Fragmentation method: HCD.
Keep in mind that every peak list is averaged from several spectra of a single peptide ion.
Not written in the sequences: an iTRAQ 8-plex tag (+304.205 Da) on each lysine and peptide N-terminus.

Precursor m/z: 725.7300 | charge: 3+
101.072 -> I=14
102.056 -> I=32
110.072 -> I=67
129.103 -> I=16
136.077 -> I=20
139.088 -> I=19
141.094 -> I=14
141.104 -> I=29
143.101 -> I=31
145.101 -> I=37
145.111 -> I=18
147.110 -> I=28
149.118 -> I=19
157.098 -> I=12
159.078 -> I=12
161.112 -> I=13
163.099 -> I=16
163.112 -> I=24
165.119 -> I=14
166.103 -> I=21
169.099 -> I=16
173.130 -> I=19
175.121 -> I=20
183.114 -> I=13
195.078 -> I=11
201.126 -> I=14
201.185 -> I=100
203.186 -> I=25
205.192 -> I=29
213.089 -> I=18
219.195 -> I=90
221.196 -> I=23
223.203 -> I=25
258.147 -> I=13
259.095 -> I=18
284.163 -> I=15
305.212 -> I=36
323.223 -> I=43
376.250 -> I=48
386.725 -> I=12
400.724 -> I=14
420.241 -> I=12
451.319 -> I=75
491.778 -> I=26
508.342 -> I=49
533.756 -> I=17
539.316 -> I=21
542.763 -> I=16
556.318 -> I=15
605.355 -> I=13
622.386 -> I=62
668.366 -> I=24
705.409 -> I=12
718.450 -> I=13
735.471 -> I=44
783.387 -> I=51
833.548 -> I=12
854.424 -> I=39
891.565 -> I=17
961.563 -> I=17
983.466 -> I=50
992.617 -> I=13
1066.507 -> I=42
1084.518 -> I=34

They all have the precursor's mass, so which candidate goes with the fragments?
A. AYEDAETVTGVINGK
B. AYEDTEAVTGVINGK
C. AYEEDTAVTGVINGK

It's A: AYEDAETVTGVINGK. Totals of matched b and y ions: 13 for A, 11 for B and 10 for C.

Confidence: 99%
Peak assignments: {"imm E": 102.056, "imm Y": 136.077, "int(VTG)": 258.147, "whole tag": 305.212, "b1": 376.250, "y1": 451.319, "y2": 508.342, "b2": 539.316, "y3-NH3": 605.355, "y3": 622.386, "b3": 668.366, "y4-NH3": 718.450, "y4": 735.471, "b4": 783.387, "b5": 854.424, "y6": 891.565, "b6": 983.466, "y7": 992.617, "b7-H2O": 1066.507, "b7": 1084.518}